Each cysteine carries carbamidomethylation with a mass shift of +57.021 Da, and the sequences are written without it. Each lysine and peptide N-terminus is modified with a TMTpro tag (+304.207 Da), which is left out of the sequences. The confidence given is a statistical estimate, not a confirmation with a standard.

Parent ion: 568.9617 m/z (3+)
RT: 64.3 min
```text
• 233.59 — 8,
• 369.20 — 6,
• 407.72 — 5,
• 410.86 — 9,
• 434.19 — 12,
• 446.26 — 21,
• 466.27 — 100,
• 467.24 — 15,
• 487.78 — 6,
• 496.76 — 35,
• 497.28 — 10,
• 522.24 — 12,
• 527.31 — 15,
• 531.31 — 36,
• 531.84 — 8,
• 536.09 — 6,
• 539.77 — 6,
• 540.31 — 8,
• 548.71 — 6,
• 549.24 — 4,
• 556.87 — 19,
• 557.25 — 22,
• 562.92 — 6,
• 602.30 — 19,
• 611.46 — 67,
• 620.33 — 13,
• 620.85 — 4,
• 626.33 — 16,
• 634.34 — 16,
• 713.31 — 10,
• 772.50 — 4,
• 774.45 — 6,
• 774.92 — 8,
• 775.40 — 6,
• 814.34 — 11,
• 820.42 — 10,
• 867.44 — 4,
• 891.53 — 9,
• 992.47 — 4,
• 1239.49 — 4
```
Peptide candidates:
  SLEWATSCPPPR, 99%
Modified residues: only the fixed ones
Formula: C69[13C]7H118N18[15N]2O22S
Calculated monoisotopic mass: 1703.8626 Da
Explained intensity: 77%
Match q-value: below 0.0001
Order not shown by the fragments: S1-E3, P10-R12
Marked peaks:
233.59  y4(2+)
369.20  y3
407.72  y7(2+)
410.86  b4(2+)
434.19  y8-H2O(2+)
446.26  b5(2+)
466.27  y4
467.24  y4+i
487.78  b6-H2O(2+)
496.76  b6(2+)
527.31  y9-H2O(2+)
531.31  b7-H2O(2+)
536.09  y9(2+)
540.31  b7(2+)
562.92  p-H2O(3+)
611.46  b8-H2O(2+)
620.33  b8(2+)
626.33  y5
634.34  b3
713.31  y6
814.34  y7
820.42  b4
867.44  y8-H2O
891.53  b5
992.47  b6
1239.49  b8

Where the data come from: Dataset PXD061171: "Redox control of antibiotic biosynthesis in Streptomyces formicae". The sample under study is from Streptomyces formicae. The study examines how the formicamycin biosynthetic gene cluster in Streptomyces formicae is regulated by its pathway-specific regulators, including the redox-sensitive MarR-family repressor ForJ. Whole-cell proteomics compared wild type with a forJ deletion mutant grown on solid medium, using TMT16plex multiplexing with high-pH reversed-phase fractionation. Protease used: trypsin. Measured on Orbitrap Eclipse (CID). Expect fragment mass errors of up to 0.5 m/z.